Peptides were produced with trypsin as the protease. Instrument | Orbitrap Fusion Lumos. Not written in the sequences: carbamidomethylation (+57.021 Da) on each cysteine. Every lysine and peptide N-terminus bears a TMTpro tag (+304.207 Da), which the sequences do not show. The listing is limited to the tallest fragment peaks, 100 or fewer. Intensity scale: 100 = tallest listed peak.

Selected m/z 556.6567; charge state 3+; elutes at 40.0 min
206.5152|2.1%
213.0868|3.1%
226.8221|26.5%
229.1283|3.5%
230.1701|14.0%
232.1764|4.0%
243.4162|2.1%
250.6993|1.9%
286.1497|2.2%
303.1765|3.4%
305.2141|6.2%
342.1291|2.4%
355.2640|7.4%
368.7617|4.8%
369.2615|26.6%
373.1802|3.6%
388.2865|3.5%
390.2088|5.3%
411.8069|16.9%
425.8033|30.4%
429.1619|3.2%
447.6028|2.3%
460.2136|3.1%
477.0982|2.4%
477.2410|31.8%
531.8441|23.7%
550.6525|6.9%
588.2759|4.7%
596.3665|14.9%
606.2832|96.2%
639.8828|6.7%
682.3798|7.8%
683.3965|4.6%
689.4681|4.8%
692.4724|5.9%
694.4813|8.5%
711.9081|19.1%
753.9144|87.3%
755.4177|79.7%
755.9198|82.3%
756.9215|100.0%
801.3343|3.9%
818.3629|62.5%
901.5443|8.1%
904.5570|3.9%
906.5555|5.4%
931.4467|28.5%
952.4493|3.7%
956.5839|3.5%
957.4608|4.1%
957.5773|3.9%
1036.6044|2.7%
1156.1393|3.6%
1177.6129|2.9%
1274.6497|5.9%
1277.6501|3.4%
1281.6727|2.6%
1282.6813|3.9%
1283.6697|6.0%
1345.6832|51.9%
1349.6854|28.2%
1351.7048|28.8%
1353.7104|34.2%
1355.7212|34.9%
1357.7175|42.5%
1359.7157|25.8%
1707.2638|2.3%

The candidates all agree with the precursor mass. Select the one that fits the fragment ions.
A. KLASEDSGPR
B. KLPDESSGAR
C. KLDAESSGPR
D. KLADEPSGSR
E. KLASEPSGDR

Option: B; peptide: KLPDESSGAR.

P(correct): 99%
Fragment matches:
m/z 229.1283: y2-17
m/z 286.1497: y3-17
m/z 303.1765: y3
m/z 305.2141: tag ion
m/z 342.1291: internal PDE
m/z 369.2615: b1^2
m/z 373.1802: y4-17
m/z 390.2088: y4
m/z 425.8033: b2^2
m/z 429.1619: internal PDES
m/z 460.2136: y5-17
m/z 477.2410: y5
m/z 531.8441: b4^2
m/z 550.6525: prec-18^3
m/z 588.2759: y6-18
m/z 596.3665: b5^2
m/z 606.2832: y6
m/z 639.8828: b6^2
m/z 683.3965: b7^2
m/z 711.9081: b8^2
m/z 801.3343: y8-17
m/z 818.3629: y8
m/z 931.4467: y9